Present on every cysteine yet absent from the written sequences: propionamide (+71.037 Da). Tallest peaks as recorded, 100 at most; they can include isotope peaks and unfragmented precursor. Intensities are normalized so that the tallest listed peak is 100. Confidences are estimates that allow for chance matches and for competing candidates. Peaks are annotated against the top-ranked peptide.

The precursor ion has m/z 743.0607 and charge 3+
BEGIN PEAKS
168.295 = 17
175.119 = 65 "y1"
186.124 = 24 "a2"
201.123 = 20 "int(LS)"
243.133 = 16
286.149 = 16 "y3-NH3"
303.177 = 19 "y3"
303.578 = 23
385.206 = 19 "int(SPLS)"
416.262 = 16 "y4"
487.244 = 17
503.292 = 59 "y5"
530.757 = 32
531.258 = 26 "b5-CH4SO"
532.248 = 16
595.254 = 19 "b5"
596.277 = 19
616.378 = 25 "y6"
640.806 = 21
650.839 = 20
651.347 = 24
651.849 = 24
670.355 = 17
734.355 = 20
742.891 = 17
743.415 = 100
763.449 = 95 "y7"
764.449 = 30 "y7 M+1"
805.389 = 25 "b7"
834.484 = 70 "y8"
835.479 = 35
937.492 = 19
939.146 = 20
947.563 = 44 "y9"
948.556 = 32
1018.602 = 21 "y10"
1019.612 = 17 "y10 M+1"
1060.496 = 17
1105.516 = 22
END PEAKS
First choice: NVM(+15.99)FSPLSVSMALAFLSLGAR
Chance of being right: 0.98
Modifications: oxidation on M3
Chemical formula: C100H163N25O28S2
Calculated mass: 2226.1541 Da
Error: +2.8 ppm
Explained intensity: 54%
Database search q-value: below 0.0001
Residues the ladder does not order: N1-S5, P6-L7, S8-M11, G19-A20

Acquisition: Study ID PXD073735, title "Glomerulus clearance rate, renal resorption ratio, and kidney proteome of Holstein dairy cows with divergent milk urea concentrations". The sample was obtained from Bos taurus. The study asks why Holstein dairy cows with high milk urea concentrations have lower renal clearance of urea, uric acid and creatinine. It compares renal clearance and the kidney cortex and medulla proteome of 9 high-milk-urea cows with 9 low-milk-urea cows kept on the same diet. Recorded for this sample: strain: German Holstein; material: kidney cortex and medulla; medium: total mixed ration, 15% crude protein. Enzyme used for proteolysis: trypsin. The experiment used Q Exactive HF as its mass spectrometer.